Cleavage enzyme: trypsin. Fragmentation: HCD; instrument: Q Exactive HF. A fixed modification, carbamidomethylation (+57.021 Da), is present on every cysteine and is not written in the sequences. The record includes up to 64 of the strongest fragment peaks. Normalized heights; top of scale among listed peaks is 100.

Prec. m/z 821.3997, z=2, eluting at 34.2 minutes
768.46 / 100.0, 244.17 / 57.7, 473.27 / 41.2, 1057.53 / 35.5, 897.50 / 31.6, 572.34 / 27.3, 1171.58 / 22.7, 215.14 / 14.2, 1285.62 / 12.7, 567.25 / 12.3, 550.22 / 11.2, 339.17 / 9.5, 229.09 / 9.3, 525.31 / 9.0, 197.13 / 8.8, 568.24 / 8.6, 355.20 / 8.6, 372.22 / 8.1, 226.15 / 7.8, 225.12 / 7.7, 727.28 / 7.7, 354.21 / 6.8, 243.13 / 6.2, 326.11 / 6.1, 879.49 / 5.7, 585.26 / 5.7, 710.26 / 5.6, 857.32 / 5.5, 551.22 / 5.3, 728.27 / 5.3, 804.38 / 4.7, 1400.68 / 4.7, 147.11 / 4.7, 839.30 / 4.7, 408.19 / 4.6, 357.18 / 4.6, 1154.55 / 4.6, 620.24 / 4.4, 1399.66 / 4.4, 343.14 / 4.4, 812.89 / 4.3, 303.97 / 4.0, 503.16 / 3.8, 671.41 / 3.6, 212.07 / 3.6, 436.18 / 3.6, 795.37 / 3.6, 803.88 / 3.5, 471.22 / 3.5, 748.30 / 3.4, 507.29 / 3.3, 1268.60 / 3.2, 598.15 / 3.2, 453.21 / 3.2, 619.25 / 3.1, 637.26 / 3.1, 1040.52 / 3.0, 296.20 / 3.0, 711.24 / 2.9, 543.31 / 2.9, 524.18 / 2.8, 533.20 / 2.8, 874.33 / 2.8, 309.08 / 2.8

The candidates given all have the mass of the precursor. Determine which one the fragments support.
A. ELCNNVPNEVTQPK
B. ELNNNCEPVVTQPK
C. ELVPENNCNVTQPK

Option: B; peptide: ELNNNCEPVVTQPK.

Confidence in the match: very strong
Peak annotations: 147.11: y1, 197.13: int PV, 215.14: a2, 225.12: b2-18, 226.15: y2-18, 229.09: int NN, 243.13: b2, 244.17: y2, 296.20: int PVV, 339.17: b3-18, 343.14: int NNN, 354.21: y3-18, 355.20: y3-17, 357.18: b3, 372.22: y3, 453.21: b4-18, 471.22: b4, 473.27: y4, 503.16: int NNNC, 525.31: int PVVTQ, 567.25: b5-18, 568.24: b5-17, 572.34: y5, 585.26: b5, 671.41: y6, 727.28: b6-18, 728.27: b6-17, 768.46: y7, 812.89: precursor-17(2+), 857.32: b7-17, 874.33: b7, 879.49: y8-18, 897.50: y8, 1057.53: y9, 1154.55: y10-17, 1171.58: y10, 1268.60: y11-17, 1285.62: y11, 1399.66: y12